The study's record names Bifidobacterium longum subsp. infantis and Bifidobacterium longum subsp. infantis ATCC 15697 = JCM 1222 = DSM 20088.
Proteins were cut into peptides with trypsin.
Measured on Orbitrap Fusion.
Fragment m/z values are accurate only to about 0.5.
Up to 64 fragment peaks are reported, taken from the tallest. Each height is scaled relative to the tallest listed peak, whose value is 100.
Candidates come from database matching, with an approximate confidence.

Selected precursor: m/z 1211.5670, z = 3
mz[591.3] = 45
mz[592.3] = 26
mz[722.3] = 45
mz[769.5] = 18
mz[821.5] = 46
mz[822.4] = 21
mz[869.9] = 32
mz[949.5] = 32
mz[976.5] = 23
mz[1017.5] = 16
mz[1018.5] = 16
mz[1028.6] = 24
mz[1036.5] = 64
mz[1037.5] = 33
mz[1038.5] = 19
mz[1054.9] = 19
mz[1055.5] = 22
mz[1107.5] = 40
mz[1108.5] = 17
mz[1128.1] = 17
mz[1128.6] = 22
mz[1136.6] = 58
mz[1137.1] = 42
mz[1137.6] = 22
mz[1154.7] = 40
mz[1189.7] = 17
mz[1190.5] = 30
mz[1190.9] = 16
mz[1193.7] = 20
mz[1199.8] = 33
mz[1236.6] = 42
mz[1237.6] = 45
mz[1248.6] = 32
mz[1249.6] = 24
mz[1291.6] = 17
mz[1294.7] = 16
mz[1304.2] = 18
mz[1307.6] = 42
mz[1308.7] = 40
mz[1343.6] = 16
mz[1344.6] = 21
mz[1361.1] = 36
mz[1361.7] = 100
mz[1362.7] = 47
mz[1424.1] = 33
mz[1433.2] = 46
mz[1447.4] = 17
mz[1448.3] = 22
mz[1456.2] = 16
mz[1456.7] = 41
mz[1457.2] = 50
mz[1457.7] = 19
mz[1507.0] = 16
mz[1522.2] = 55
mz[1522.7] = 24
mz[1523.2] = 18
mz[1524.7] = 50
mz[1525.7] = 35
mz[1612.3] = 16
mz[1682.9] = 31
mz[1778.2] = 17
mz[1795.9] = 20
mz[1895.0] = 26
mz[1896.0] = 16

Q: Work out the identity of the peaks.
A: 591.3: y5, 722.3: y6 +M, 821.5: y7 +V, 949.5: y8 +Q, 1036.5: y9 +S, 1107.5: y10 +A, 1236.6: y11 +E, 1307.6: y12 +A, 1522.7: y15 +GSA, 869.9: y17²⁺ +TD, 1054.9: y21²⁺, 1136.6: y22²⁺ +Y, 769.5: b7, 1028.6: b10 +GSD, 1248.6: b12 +GY, 1361.7: b13 +I, 1524.7: b14 +Y, 1682.9: b16 +GT, 1795.9: b17 +I, 1895.0: b18 +V, 1456.7: b29²⁺, 1017.5: y20-H2O²⁺, 1343.6: b13-H2O, 1344.6: b13-NH3, 1154.7: b23-H2O²⁺, 1447.4: b29-H2O²⁺, 822.4: y7 M+1, 1037.5: y9 M+1, 1108.5: y10 M+1, 1249.6: b12 M+1, 1308.7: y12 M+1, 1362.7: b13 M+1, 1525.7: b14 M+1, 1896.0: b18 M+1

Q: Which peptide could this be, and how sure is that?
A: VVNVEDLGSDGYIYGTIVTDGSAAEASQVMSDQNK
Match probability: 99%

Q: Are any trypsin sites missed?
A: Zero.